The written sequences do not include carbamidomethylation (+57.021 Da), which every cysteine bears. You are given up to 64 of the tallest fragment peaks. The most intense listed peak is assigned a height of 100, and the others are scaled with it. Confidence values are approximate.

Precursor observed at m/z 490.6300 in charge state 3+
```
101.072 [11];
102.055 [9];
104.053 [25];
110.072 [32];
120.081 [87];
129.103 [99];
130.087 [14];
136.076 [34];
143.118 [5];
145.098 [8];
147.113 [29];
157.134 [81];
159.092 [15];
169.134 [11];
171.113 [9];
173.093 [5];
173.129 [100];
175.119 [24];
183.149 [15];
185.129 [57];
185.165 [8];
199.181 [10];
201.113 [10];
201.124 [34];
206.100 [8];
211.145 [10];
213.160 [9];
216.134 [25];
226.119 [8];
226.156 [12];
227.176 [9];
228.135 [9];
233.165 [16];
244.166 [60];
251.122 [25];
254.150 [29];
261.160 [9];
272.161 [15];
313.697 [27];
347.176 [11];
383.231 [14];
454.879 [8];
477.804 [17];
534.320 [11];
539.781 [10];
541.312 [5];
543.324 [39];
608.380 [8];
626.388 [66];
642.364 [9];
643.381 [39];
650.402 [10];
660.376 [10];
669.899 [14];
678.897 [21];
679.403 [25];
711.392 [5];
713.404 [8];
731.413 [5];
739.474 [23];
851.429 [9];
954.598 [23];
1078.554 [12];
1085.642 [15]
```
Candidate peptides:
1) LASIMSKLPLATPK (confidence 99%)
Calculated monoisotopic mass: 1468.8687 Da; Mass error: -0.4 ppm; Intensity explained: 69%; Protein match: Ubinuclein-2 (UBN2, Q6ZU65); Residues: 806-819; Measured neutral mass: 1468.868 Da; Order not shown by the fragments: S6-K7, P9-T12
Fragment assignments:
  173.13 int SI-CO
  129.10 y1-H2O
  157.13 a2
  626.39 y6
  244.17 y2
  185.13 b2
  643.38 y12++
  543.32 y10++
  201.12 int SI
  254.15 b3-H2O
  147.11 y1
  313.70 y6++
  104.05 Imm-M
  679.40 y13++ M+1
  216.13 int SK
  954.60 y9
  739.47 y7
  678.90 y13++
  477.80 y9++
  183.15 int LP-CO
  1085.64 y10
  272.16 b3
  383.23 int PLAT
  669.90 y13-H2O++
  130.09 y1-NH3
  226.16 y2-H2O
  534.32 y10-H2O++
  347.18 int MSK
  211.15 int LP
  713.40 b7-H2O
  608.38 y6-H2O
  145.10 int AT-CO
  731.41 b7
  173.09 int AT

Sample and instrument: The analysed material came from Homo sapiens. Sample details: strain: K562; material: nuclear fraction; extract: total protein; method: nanoLC-MS/MS Q Exactive Plus, data-dependent. Protease used: trypsin. Fragmentation method: HCD.